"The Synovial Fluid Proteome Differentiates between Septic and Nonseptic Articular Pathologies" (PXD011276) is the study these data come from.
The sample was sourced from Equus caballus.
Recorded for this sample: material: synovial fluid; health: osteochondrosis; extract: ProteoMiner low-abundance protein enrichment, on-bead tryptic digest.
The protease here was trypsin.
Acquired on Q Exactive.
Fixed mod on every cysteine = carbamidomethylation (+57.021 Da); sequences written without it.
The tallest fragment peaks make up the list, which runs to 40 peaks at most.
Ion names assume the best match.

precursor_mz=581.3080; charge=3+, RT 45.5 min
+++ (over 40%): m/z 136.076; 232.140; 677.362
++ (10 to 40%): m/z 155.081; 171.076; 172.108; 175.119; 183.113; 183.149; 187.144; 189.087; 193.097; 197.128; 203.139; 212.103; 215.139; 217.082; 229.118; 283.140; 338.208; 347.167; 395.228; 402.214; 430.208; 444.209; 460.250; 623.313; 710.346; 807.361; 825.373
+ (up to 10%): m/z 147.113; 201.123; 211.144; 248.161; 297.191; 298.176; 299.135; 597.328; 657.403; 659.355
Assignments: 677.362 y6+ | 283.140 internal PGQ | 217.082 b2+ | 395.228 y3+ | 189.087 a2+ | 430.208 internal PGQF | 444.209 b5+ | 212.103 internal GPG | 248.161 y2+ | 147.113 y1+ | 659.355 y6-H2O+ | 298.176 internal PIS | 299.135 internal SGPG
Putative peptide: TDVGAPISGPGIPGQFTK
Confidence: 90%
Elemental formula: C78H124N20O25; Calculated mass: 1740.9046 Da; Precursor error: -1.4 ppm; Bond coverage: 6 of 17; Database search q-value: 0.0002; Source protein: Chitinase-3-like protein 1 (CHI3L1, A0A3Q2LG11); Position in protein: 276-293; Observed mass: 1740.902 Da; Residues the ladder does not order: T1-D2, V3-A5, P6-I12, P13-Q15